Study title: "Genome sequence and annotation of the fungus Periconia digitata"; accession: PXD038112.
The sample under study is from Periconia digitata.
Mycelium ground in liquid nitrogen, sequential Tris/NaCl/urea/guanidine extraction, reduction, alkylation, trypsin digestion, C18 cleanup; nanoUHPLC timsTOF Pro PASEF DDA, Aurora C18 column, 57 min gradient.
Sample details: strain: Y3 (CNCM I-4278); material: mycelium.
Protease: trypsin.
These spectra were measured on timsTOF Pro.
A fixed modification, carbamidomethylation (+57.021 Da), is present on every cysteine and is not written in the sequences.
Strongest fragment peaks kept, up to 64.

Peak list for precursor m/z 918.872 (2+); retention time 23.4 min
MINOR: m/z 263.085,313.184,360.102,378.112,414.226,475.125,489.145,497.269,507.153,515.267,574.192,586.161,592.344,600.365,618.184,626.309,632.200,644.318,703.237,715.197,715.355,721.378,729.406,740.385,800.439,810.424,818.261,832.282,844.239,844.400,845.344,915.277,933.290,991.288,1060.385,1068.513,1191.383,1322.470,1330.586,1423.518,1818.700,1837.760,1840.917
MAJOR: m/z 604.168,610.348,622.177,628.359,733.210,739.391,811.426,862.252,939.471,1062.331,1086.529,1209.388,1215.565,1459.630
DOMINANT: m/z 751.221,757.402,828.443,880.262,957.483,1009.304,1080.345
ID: IAQTTLEAEEEDEDDE
Match confidence: confident, 99%
Modified residues: none
Monoisotopic mass: 1835.7432 Da
Share of listed intensity explained: 82%
Bond coverage: 12 of 15
Protein: 40S ribosomal protein S19 (PDIGIT_LOCUS10971, A0A9W4UKX2)
Protein's organism: Periconia digitata
Measured neutral mass: 1835.729 Da
Fragment matches:
263.085,y2
313.184,b3
360.102,y3-H2O
378.112,y3
414.226,b4
475.125,DEDD internal
489.145,y4-H2O
497.269,b5-H2O
507.153,y4
600.365,a6
604.168,y5-H2O
610.348,b6-H2O
622.177,y5
628.359,b6
729.406,a7
733.210,y6-H2O
739.391,b7-H2O
740.385,b7-NH3
751.221,y6
757.402,b7
810.424,b8-H2O
828.443,b8
862.252,y7-H2O
880.262,y7
939.471,b9-H2O
957.483,b9
991.288,y8-H2O
1009.304,y8
1062.331,y9-H2O
1068.513,b10-H2O
1080.345,y9
1086.529,b10
1191.383,y10-H2O
1209.388,y10
1215.565,b11
1322.470,y11
1330.586,b12
1423.518,y12
1459.630,b13